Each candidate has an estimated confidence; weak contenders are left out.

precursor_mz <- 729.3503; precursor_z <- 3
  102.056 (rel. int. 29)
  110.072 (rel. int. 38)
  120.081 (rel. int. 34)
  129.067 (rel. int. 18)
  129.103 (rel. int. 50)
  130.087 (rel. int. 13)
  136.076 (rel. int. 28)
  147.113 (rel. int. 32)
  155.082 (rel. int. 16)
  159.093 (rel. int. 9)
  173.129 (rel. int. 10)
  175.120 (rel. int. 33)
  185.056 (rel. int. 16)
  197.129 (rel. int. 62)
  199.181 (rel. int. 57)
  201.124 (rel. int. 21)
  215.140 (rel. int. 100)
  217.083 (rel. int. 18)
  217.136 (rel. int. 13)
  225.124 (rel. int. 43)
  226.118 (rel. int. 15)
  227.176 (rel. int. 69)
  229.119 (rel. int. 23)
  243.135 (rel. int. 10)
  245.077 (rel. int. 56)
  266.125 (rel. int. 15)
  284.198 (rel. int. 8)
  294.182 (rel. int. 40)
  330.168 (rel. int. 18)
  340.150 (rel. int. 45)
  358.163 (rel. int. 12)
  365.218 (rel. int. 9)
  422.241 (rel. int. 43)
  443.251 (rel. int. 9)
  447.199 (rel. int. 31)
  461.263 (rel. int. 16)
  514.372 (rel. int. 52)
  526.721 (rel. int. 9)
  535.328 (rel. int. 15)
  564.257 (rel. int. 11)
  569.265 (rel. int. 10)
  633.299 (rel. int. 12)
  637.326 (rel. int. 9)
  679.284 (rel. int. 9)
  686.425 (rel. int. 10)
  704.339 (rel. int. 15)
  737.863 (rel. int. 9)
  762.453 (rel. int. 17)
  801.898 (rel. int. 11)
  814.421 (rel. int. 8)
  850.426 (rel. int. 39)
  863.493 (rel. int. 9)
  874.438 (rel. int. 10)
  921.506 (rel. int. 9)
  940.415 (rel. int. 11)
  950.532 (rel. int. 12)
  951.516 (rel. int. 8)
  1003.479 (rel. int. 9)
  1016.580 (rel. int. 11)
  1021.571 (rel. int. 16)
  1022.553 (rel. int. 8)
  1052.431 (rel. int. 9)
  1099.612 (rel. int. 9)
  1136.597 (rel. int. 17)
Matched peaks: {"y1 +K": 147.113, "y2 +F": 294.182, "y3 +A": 365.218, "y4 +G": 422.241, "y5 +L": 535.328, "y8 +GGL": 762.453, "y9 +T": 863.493, "y10 +S": 950.532, "y11 +A": 1021.571, "y12 +D": 1136.597, "y13^2+ +H": 637.326, "y16^2+ +GSG": 737.863, "y18^2+ +GA": 801.898, "y19^2+ +P": 850.426, "b2 +EI": 243.135, "b3 +D": 358.163, "y1-H2O": 129.103, "y1-NH3": 130.087, "b2-H2O": 225.124, "b3-H2O": 340.150, "a1": 102.056, "a2": 215.140, "a3": 330.168, "int. GA": 129.067, "int. PG": 155.082, "int. LL-CO": 199.181, "int. ID-CO": 201.124, "int. DE-CO": 217.083, "int. PGA": 226.118, "int. LL": 227.176, "int. ID": 229.119, "int. DE": 245.077, "int. GLL": 284.198, "imm. H": 110.072, "imm. F": 120.081}
Top candidate: EIDEPGAGSGHDASTGGLLGAFK (confident, 99%)
PTMs: none
Monoisotopic mass: 2185.0287 Da
Share of listed intensity explained: 68%
Order not fixed by the main ion series: E1-I2, G6-A7, G8-G10, G16-L18

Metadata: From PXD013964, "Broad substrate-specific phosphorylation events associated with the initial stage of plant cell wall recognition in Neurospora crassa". Organism: Neurospora crassa. Experimental condition: strain: FGSC 2489; genotype: wild type; medium: Vogel's salts, pre-grown on 2% sucrose; treatment: D-xylose; dose: 2 mM; time: 2 minute. Protein cleavage by trypsin. Instrument: Q Exactive.